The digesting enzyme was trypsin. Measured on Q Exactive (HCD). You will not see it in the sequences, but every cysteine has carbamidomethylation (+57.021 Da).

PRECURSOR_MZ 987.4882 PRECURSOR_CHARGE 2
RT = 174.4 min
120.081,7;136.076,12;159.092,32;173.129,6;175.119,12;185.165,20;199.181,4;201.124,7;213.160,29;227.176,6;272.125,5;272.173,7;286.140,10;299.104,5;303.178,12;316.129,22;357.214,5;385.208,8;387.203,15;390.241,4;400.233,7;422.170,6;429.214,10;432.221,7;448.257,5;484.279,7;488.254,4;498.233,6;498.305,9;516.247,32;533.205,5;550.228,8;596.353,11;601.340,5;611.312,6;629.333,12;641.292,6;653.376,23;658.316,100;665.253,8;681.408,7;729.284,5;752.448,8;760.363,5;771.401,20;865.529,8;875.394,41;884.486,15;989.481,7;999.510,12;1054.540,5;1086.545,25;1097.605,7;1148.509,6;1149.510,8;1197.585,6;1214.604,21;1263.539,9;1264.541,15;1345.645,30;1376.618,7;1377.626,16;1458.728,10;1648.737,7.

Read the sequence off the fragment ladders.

Precursor record: m/z 987.4882 | charge 2+ | neutral mass 1972.962 Da.

From a start of water plus a proton (19.018), the y ions read from the C-terminal end:
y1 175.119: +156.101 = R
y2 303.178: +128.059 = Q
y3 432.221: +129.043 = E
y5 658.316: +226.095 = a gap, perhaps E + P
y6 771.401: +113.085 = L/I
y7 884.486: +113.085 = L/I
y8 999.510: +115.024 = D
y9 1086.545: +87.035 = S
y10 1214.604: +128.059 = Q
y11 1345.645: +131.041 = M
y12 1458.728: +113.083 = L/I
Delta mass, final y ion to intact peptide (MH+): 515.24 = a gap, left open

Reading the b ions from the N-terminus, with a proton (1.007) as the start:
b2 201.124: +200.117 = a gap, perhaps L/I + S, or T + V
b3 387.203: +186.079 = W
b4 516.247: +129.044 = E
b5 629.333: +113.086 = L/I

What the steps support is [200.117]WELMQSDLL[226.095]EQR; they leave the rest open. Each L may be isoleucine.

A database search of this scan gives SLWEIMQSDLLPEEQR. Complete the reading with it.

200.117: SL, 200.116 by calculation
226.095: PE, 226.095 by calculation
Its calculated mass is 1972.956 Da, and the precursor gives 1972.962.

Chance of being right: 99%
Annotation: 175.119 = y1 | 303.178 = y2 | 432.221 = y3 | 658.316 = y5 | 771.401 = y6 | 884.486 = y7 | 999.510 = y8 | 1086.545 = y9 | 1214.604 = y10 | 1345.645 = y11 | 1458.728 = y12 | 201.124 = b2 | 387.203 = b3 | 516.247 = b4 | 629.333 = b5 | 641.292 = y5-NH3 | 1197.585 = y10-NH3 | 498.233 = b4-H2O | 173.129 = a2 | 488.254 = a4 | 199.181 = internal LL-CO | 227.176 = internal LL | 316.129 = internal WE | 429.214 = internal LWE | 159.092 = imm. W